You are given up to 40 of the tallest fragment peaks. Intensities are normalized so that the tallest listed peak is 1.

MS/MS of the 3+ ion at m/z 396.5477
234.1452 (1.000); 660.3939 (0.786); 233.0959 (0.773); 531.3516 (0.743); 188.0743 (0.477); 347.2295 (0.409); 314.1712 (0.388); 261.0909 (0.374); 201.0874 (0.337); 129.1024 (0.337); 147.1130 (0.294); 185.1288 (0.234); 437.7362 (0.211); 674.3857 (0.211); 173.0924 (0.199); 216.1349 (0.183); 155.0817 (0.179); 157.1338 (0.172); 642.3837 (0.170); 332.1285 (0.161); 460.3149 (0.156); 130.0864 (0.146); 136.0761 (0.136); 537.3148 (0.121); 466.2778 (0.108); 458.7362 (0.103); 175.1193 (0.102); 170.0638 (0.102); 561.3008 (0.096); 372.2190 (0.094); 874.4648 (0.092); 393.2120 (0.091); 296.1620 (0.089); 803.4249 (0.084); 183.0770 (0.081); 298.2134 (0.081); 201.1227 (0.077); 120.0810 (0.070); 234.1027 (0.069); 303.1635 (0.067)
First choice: EAIAELEREK
ID confidence: 99%
Calculated monoisotopic mass: 1186.6194 Da
Cleavages seen: 6 of 9
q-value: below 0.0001
Protein: Plectin (PLEC, Q15149)
Position in protein: 2587-2596
Annotation: 147.1130 y1+, 561.3008 y4+, 674.3857 y5+, 803.4249 y6+, 874.4648 y7+, 437.7362 y7++, 201.0874 b2+, 314.1712 b3+, 129.1024 y1-H2O+, 130.0864 y1-NH3+, 393.2120 y6-H2O++, 183.0770 b2-H2O+, 296.1620 b3-H2O+, 173.0924 a2+

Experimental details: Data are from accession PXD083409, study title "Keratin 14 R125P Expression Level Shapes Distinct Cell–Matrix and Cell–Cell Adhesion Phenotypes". The sample was obtained from Homo sapiens. Recorded for this sample: material: integrin adhesion complexes from keratinocytes; time: 72 h culture; extract: DTBP-crosslinked integrin adhesion complex isolation, in-gel trypsin digestion. Peptides were produced with trypsin as the protease. Spectra were acquired on Q Exactive HF.